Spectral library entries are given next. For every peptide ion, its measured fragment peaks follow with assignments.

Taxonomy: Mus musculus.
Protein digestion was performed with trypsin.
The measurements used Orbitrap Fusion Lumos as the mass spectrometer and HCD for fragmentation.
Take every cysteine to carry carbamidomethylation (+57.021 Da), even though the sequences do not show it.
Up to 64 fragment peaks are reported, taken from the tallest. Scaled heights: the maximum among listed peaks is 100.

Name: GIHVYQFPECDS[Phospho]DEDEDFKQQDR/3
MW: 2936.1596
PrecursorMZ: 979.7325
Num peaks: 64
175.119 34 y1
178.235 13
181.097 7
187.071 12
197.128 8
199.108 13 internal PE-28
209.140 20 internal HV-28
227.103 18 internal PE
237.135 15 internal HV
240.133 7
258.144 11
276.156 12
290.081 11 internal EC
290.161 39 b3-18
292.130 14 internal YQ
308.172 100 b3
326.173 9
347.102 9
356.150 8
379.245 15 a4
387.134 12 internal PEC
407.240 40 b4
418.143 9
418.206 20 y3
469.234 10
472.277 63
523.220 8
528.255 11 y4-18
546.263 39 y4
570.299 19 b5
598.273 7
601.321 12
636.305 13
674.357 22 y5
675.345 12
698.359 18 b6
699.353 12
735.381 8
767.403 28
821.426 32 y6
828.416 6 b7-17
843.439 8
845.433 15 b7
846.436 19
885.341 10
936.448 19 y7
963.540 8
989.885 10
997.887 13 y16-98^2
998.389 32
1065.491 20 y8
1066.508 14
1069.539 40
1071.921 14
1163.516 7 y9-17
1170.578 16
1180.515 14 y9
1181.531 14
1281.611 9
1292.557 8 y10-17
1309.551 9 y10
1427.640 8
1609.676 7
1995.786 7
Confidence: firm, 99%